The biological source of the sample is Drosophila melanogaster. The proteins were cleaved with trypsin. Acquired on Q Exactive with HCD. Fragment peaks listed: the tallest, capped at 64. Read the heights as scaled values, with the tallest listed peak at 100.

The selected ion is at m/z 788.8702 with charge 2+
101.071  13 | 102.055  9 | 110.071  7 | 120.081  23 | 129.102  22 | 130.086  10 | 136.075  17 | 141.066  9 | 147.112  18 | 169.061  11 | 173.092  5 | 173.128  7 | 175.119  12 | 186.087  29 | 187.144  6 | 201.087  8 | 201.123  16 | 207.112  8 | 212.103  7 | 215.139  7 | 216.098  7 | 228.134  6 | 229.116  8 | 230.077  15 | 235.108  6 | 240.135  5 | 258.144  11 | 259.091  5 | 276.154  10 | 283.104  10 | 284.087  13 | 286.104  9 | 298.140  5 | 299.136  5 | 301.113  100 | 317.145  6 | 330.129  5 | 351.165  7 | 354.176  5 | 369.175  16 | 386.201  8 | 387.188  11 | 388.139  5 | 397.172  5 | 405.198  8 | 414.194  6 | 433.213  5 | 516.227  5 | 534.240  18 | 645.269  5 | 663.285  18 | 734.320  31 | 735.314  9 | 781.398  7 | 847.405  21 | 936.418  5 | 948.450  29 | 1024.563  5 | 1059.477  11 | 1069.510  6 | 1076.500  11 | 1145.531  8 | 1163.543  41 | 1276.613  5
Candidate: ANDLSQTLAEEEEK, probability 0.99
Formula: C64H105N17O29; Calculated mass: 1575.7264 Da; Error: -0.4 ppm; Intensity explained: 77%; Measured neutral mass: 1575.726 Da
Fragment matches: 301.113 b_3, 1163.543 y_10, 734.320 y_6, 186.087 b_2, 948.450 y_8, 129.102 y_1-18, 847.405 y_7, 147.112 y_1, 663.285 y_5, 534.240 y_4, 201.123 int. LS, 230.077 int. ND, 284.087 b_3-17, 101.071 Q immonium, 1076.500 y_9, 1059.477 y_9-17, 169.061 b_2-17, 387.188 y_3-18, 258.144 y_2-18, 130.086 y_1-17, 283.104 b_3-18, 276.154 y_2, 102.055 E immonium, 405.198 y_3, 1145.531 y_10-18, 229.116 int. DL, 386.201 a_4, 201.087 int. AE, 215.139 int. TL, 216.098 int. SQ, 173.128 int. LS-28, 187.144 int. TL-28, 414.194 b_4, 317.145 int. SQT, 259.091 int. EE, 516.227 y_4-18, 645.269 y_5-18, 1276.613 y_11, 330.129 int. AEE, 299.136 int. SQT-18, 173.092 int. AE-28, 397.172 b_4-17